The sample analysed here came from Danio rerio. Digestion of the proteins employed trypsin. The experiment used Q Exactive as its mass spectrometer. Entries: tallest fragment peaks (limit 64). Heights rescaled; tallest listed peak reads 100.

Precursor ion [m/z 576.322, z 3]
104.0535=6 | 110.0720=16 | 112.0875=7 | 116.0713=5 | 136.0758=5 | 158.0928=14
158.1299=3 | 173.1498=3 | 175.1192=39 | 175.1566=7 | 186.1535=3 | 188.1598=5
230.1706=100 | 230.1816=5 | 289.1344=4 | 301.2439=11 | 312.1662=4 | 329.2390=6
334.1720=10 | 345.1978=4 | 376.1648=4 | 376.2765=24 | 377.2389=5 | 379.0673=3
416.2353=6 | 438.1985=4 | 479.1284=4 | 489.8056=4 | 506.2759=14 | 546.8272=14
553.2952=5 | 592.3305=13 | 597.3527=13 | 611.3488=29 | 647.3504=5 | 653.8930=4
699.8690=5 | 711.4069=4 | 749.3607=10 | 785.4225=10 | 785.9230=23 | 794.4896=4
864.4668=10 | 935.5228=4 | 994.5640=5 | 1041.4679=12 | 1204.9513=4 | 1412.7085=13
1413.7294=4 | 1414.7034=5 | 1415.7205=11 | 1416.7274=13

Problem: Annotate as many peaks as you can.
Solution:
ion	m/z
y1	175.12
y4	506.28
y6	749.36
y8	1041.47
y9++	699.87
b1	329.24
b4++	489.81
b5++	546.83
b6++	611.35
b8++	711.41
y1-NH3	158.09
y2-NH3	289.13
y3-NH3	376.16
a1	301.24
imm(M)	104.05
imm(R-NH3)	112.09
imm(Y)	136.08
whole tag	230.17

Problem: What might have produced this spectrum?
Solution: {"[TMT6plex]-VK[TMT6plex]YENELSMR": 0.99}

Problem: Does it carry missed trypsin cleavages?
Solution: Cleavage was missed after K2, for a total of 1.

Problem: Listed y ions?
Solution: y1, y4, y6, y8 and y9.